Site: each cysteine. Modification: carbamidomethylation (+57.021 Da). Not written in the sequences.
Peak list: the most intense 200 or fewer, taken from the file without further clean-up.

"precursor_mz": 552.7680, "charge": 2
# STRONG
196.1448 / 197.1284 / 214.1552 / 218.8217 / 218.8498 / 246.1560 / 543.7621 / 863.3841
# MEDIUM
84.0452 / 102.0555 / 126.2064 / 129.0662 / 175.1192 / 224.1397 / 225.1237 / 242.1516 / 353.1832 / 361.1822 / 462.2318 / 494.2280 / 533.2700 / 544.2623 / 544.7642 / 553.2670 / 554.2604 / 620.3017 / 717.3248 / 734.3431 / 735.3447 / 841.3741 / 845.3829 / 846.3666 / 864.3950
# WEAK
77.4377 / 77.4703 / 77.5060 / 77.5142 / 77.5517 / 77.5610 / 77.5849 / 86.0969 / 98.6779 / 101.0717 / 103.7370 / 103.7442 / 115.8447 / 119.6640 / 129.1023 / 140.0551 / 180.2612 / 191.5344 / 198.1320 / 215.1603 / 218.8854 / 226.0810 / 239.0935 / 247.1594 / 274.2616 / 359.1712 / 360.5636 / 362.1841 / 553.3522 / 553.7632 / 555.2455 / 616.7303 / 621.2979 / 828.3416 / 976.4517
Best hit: QIENSATDAR
Match probability: 99%
Close rivals: none found
Mods: none
Theoretical neutral mass: 1103.5207 Da
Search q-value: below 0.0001
Order not shown by the fragments: Q1-I2
What each peak is:
84.05: imm. E-H2O
86.10: imm. L/I
101.07: a1+
102.06: imm. E
175.12: y1+
214.16: a2+
215.16: a2+ isotope
224.14: b2-H2O+
225.12: b2-NH3+
242.15: b2+
246.16: y2+
247.16: y2+ isotope
353.18: b3-H2O+
361.18: y3+
362.18: y3+ isotope
462.23: y4+
533.27: y5+
543.76: prec-H2O++
544.26: prec-H2O++ isotope
544.76: prec-H2O++ 2nd isotope
555.25: b5-NH3+
620.30: y6+
717.32: y7-NH3+
734.34: y7+
735.34: y7+ isotope
841.37: b8-H2O+
845.38: y8-H2O+
846.37: y8-NH3+
863.38: y8+
864.40: y8+ isotope

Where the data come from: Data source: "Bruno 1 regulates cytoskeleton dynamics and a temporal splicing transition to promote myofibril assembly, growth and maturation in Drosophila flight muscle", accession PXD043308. The sample is from Drosophila melanogaster. Sample details: material: flight muscle. Digestion enzyme: trypsin. Spectra from Q Exactive HF, fragmentation method HCD.